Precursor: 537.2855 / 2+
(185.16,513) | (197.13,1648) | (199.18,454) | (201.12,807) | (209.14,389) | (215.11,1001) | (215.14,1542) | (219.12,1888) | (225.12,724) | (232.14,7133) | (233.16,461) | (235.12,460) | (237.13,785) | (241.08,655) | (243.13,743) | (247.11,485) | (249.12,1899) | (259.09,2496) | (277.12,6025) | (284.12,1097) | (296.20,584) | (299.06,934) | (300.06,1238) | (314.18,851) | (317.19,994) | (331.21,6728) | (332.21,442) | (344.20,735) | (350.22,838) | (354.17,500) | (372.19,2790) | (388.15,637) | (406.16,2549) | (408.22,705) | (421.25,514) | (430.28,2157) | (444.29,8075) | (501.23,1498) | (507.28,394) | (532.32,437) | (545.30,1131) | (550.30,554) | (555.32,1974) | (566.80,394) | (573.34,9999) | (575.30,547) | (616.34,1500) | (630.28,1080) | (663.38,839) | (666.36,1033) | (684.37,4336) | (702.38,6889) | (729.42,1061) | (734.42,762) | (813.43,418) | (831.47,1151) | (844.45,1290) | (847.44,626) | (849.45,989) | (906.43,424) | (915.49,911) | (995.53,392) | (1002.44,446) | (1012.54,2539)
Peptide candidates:
1) (-18.01)-ELFEEIVGR (75%)
Ion assignments: y5 = 573.34, y4 = 444.29, y2 = 232.14, y6 = 702.38, y3 = 331.21, internal FE = 277.12, y6-18 = 684.37, b3 = 372.19, internal FEE = 406.16, internal EE = 259.09, y5-18 = 555.32, internal FE-28 = 249.12, a2 = 197.13, internal EI-28 = 215.14, b4 = 501.23, b5 = 630.28, y2-17 = 215.11, y7 = 849.45, y3-17 = 314.18, internal EI = 243.13, a3 = 344.20, b2 = 225.12, internal EE-18 = 241.08, internal FEE-18 = 388.15

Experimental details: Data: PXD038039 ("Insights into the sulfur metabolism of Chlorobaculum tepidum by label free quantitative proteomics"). Species sampled: Chlorobaculum tepidum TLS. Sample details: material: whole cell lysate; time: 20 hours post incubation. Enzymatic digestion was performed using trypsin. Method used for fragmentation: HCD.